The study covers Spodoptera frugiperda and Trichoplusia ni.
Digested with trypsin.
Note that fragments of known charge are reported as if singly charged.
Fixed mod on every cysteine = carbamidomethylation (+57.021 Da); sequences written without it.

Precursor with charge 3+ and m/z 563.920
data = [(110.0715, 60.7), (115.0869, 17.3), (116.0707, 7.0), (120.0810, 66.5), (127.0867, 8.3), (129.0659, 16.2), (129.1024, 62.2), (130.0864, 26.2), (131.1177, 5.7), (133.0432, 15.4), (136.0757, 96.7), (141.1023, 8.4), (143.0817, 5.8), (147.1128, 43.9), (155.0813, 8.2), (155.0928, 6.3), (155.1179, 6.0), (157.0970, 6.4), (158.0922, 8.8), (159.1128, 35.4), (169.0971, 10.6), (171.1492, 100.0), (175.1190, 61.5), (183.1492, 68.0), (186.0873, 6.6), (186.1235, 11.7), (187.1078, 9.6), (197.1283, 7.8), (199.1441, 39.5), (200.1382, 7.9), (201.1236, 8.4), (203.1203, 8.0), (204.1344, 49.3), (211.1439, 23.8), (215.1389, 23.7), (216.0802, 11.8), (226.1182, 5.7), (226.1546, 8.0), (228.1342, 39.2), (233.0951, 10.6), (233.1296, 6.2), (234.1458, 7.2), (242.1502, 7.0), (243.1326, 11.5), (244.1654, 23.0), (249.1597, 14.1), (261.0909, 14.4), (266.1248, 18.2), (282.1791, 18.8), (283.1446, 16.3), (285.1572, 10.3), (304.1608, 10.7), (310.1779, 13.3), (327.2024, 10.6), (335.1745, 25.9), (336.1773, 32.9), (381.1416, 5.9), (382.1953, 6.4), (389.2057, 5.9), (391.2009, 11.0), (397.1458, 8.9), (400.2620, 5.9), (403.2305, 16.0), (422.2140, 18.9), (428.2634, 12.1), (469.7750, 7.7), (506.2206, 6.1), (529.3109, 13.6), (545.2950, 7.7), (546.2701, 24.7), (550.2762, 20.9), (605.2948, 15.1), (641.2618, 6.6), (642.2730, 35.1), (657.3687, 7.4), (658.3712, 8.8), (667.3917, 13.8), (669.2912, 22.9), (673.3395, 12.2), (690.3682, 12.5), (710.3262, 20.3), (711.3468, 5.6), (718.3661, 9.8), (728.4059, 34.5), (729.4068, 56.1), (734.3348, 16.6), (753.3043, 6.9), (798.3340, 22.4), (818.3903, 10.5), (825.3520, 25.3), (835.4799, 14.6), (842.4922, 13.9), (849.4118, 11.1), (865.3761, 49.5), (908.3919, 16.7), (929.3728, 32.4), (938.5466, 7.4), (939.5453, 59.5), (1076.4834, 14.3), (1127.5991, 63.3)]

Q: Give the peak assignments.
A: 175.1190 (y1), 304.1608 (y2), 403.2305 (y3), 710.3262 (y5), 825.3520 (y6), 129.0659 (b2), 186.0873 (b3), 285.1572 (b4), 422.2140 (b5), 550.2762 (b6), 718.3661 (b8), 908.3919 (y7-CH4SO), 1076.4834 (y9-CH4SO), 158.0922 (a3), 690.3682 (a8), 110.0715 (imm. H), 120.0810 (imm. F), 133.0432 (imm. C(cam))

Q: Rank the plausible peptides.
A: GAGVHQPAM(ox)DFCVER 99%

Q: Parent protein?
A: Tafazzin family protein (LOC118266004, A0A9R0EHK3, Spodoptera frugiperda), residues 125 to 139 (not unique: other genes encoding it, 1).

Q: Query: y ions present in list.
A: y1, y2, y3, y5 and y6.